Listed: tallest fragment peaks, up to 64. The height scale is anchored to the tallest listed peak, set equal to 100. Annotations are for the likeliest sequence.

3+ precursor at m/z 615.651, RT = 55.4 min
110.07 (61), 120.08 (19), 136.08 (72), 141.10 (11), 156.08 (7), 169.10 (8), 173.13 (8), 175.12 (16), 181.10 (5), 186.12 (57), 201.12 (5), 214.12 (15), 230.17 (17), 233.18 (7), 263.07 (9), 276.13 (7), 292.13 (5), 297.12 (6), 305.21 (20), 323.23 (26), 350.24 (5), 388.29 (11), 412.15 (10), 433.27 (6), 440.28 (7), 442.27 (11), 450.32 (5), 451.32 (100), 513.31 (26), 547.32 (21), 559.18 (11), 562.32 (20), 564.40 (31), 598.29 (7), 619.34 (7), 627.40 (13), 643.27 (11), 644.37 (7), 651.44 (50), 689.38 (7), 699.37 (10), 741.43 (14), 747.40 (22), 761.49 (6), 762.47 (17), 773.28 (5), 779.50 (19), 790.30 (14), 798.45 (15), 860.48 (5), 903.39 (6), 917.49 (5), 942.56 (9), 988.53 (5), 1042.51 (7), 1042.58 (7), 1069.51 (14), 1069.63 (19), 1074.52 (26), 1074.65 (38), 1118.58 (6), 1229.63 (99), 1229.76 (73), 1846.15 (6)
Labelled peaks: 451.32: y1 +K[TMTpro] | 564.40: y2 +L | 651.44: y3 +S | 779.50: y4 +Q | 942.56: y5 +Y | 214.12: b2 +NV | 643.27: b6 | 790.30: b7 +M[Oxidation] | 903.39: b8 +L | 761.49: y4-H2O | 762.47: y4-NH3 | 773.28: b7-NH3 | 186.12: a2 | 136.08: imm(Y) | 305.21: whole tag
Putative peptide: NVEGQDM[Oxidation]LYQSLK[TMTpro], probability 99%
PTMs: oxidation on M7 and a TMTpro tag on K13
Formula: C73[13C]7H130N18[15N]2O27S
Calculated mass: 1843.9311 Da
Bond coverage: 8 of 12
Stretches of unproven order: N1-V2, E3-D6

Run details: Taxon: Rattus norvegicus. The sample: material: hippocampus; time: young adult (8 weeks old at start); tmt mix: ethanol gavage and water gavage rats; fraction: 17. Peptides were produced with trypsin as the protease. The mass spectrometer used for acquisition was Q Exactive HF.